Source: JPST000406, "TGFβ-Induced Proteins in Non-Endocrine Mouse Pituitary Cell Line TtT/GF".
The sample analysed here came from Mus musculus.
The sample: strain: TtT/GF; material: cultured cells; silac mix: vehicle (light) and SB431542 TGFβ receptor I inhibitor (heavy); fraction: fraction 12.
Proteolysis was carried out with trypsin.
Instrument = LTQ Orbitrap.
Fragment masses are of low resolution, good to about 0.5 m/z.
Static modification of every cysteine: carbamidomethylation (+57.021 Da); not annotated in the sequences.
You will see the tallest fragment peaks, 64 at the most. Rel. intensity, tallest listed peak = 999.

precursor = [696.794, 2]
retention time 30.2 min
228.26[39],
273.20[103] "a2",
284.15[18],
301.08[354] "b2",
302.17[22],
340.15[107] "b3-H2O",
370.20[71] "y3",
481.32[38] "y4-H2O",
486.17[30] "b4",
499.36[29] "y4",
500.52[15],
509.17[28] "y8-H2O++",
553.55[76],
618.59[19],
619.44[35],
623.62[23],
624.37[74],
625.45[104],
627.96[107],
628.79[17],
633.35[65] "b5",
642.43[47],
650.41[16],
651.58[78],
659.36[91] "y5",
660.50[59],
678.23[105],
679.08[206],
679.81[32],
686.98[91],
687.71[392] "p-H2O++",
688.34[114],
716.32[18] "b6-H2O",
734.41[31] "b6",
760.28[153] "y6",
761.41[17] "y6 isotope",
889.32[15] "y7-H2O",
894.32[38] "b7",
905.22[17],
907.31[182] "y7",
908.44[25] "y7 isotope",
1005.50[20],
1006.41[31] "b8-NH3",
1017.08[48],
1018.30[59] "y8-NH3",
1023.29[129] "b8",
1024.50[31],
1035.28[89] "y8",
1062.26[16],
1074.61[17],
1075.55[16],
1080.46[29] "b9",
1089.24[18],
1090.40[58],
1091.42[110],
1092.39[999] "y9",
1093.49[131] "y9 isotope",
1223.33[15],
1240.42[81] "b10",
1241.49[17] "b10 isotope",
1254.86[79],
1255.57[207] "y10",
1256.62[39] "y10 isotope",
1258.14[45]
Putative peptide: HYGQFTCEGCK(+6.02)
Confidence: secure, 99%
Monoisotopic mass: 1391.5694 Da
Share of listed intensity explained: 67%
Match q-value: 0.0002